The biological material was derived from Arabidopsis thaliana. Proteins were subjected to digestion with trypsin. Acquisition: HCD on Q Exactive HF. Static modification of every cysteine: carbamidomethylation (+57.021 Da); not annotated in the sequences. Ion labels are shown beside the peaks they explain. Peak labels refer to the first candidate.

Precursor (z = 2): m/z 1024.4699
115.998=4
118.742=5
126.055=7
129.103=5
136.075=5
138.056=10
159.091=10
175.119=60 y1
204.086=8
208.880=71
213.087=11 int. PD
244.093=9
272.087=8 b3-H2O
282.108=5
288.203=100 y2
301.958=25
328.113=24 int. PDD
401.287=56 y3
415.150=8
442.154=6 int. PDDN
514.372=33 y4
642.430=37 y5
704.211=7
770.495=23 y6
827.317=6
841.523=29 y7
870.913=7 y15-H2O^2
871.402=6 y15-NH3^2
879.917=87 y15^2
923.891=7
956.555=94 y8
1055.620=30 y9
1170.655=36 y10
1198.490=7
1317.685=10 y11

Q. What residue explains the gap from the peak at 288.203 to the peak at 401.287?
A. A residue mass of 113.084, that of leucine or isoleucine (L/I), matches the observed gap of 113.084.

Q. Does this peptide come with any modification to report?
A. Yes - oxidation on M8.

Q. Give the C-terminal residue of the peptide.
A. Residue: arginine (R).

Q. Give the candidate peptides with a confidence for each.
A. DSSPDDNM[+15.9949]DVDAQQLILR (0.99)

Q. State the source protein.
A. Ubiquitin carboxyl-terminal hydrolase 26 (UBP26, Q9SCJ9), residues 880 to 897; the same sequence is also encoded elsewhere (other genes: 3).